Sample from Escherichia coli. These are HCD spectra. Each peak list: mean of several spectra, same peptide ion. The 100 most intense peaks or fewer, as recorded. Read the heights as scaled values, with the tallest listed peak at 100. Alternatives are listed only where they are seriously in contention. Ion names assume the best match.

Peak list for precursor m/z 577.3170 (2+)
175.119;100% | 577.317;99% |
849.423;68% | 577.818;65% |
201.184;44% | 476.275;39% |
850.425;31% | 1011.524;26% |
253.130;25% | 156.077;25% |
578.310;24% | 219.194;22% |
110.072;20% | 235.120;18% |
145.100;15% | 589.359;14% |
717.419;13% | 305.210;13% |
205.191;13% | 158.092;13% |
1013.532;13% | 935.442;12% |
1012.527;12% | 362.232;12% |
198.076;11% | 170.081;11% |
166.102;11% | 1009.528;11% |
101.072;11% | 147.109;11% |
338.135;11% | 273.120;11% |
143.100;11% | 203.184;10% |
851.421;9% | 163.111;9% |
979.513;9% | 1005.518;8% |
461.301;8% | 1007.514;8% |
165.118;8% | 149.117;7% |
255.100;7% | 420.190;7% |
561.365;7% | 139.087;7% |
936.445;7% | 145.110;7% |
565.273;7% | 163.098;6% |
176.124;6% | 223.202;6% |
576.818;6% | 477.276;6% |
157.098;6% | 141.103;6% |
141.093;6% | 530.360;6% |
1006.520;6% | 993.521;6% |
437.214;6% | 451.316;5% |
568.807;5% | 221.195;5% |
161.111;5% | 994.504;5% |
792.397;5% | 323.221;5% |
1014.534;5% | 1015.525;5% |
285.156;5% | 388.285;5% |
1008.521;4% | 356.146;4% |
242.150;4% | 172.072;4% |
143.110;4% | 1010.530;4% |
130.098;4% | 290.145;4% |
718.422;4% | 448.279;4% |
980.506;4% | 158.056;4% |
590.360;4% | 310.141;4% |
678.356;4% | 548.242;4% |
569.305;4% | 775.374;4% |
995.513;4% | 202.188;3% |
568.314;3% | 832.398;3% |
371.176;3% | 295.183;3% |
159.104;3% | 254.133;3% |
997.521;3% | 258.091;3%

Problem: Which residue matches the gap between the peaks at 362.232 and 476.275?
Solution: The gap comes to 114.043. The residue that fits is asparagine (N), residue mass 114.043.

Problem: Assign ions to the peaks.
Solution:
m/z 175.119: y1
m/z 290.145: y2
m/z 437.214: y3
m/z 565.273: y4
m/z 678.356: y5
m/z 792.397: y6
m/z 362.232: b1
m/z 476.275: b2
m/z 589.359: b3
m/z 717.419: b4
m/z 979.513: b6
m/z 158.092: y1-17
m/z 273.120: y2-17
m/z 420.190: y3-17
m/z 548.242: y4-17
m/z 775.374: y6-17
m/z 448.279: a2
m/z 561.365: a3
m/z 568.314: prec-18^2
m/z 568.807: prec-17^2
m/z 577.317: prec^2
m/z 101.072: imm. Q
m/z 305.210: intact tag
m/z 176.124: y1 M+1
m/z 477.276: b2 M+1
m/z 569.305: prec-17^2 M+1
m/z 577.818: prec^2 M+1
m/z 578.310: prec^2 M+2
m/z 590.360: b3 M+1
m/z 718.422: b4 M+1
m/z 980.506: b6 M+1

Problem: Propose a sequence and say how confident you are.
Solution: (itraq8)-GNIQFDR
Match probability: 99%
Not ruled out: none found

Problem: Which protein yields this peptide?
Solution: Zinc chaperone YjiA (yjiA, P24203), residues 87 to 93.

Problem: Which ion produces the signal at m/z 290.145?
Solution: mz=290.145; ion=y2; description=the last 2 residues (DR), charge 1+

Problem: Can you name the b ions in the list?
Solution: b1, b2, b3, b4 and b6.